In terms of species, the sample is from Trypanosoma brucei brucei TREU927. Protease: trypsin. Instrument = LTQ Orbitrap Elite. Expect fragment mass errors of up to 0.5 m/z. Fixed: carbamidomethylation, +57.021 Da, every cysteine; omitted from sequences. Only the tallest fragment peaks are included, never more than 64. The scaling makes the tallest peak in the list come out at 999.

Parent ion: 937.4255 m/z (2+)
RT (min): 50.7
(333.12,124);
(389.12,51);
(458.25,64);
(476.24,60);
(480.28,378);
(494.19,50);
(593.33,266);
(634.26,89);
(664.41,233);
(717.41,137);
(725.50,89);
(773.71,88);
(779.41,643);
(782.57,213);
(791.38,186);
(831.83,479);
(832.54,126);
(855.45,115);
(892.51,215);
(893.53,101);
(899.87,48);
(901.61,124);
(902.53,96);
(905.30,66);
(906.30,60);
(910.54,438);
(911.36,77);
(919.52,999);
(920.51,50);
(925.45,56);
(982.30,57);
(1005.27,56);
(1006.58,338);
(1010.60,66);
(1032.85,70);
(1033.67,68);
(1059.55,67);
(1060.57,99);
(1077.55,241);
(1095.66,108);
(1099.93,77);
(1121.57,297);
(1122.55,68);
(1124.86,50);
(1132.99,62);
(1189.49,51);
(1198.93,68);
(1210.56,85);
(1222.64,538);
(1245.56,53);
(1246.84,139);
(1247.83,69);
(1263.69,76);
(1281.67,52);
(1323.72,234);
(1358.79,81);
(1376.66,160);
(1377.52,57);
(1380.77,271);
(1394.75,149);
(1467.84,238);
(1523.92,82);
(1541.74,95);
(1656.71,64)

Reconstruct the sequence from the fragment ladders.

For precursor m/z 937.4255 and charge 2+: neutral mass 1872.836 Da.

y series, reading in from the C-terminus, initial value water plus a proton (19.018):
y ion 333.12: +314.10 = possibly K/Q + W (order not shown)
y ion 480.28: +147.16 = F
y ion 593.33: +113.05 = L/I
y ion 664.41: +71.08 = A
y ion 779.41: +115.00 = D
y ion 892.51: +113.10 = L/I
y ion 1006.58: +114.07 = N
y ion 1121.57: +114.99 = D
y ion 1222.64: +101.07 = T
y ion 1323.72: +101.08 = T
y ion 1380.77: +57.05 = G
y ion 1467.84: +87.07 = S
From the last y ion up to MH+: 406.00 = a gap, left open

b ladder from the N-terminus, baseline proton = 1.007:
b ion 494.19: +493.18 = a gap, left open
b ion 982.30: +488.11 = a gap, left open
b ion 1210.56: +228.26 = possibly D + L/I, or E + V, or M + P, or N + N (order not shown)
b ion 1281.67: +71.11 = A
b ion 1394.75: +113.08 = L/I
b ion 1541.74: +146.99 = F
b ion 1656.71: +114.97 = D
Going from the last b ion to the whole peptide (MH+ minus water): 199.12 = possibly A + K/Q (order not shown)

Partial sequence: [406.00 Da]SGTTDNLDALFD[199.12 Da]. Any L could be I.

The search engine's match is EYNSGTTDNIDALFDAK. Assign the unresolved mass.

EYN weighs 406.149, for the gap of 406.00.
AK weighs 199.132, for the gap of 199.12.
Total: 1872.838 Da calculated, 1872.836 Da from the precursor.

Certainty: 99%
Marked peaks: 333.12 is y3, 480.28 is y4, 593.33 is y5, 664.41 is y6, 779.41 is y7, 892.51 is y8, 1006.58 is y9, 1121.57 is y10, 1222.64 is y11, 1323.72 is y12, 1380.77 is y13, 1467.84 is y14, 791.38 is y15²⁺, 494.19 is b4, 982.30 is b9, 1210.56 is b11, 1281.67 is b12, 1394.75 is b13, 1541.74 is b14, 1656.71 is b15, 782.57 is y15-H2O²⁺, 389.12 is b3-H2O, 476.24 is b4-H2O, 634.26 is b6-H2O, 1077.55 is b10-H2O, 1263.69 is b12-H2O, 1376.66 is b13-H2O, 893.53 is y8 isotope, 1122.55 is y10 isotope, 1377.52 is b13-H2O isotope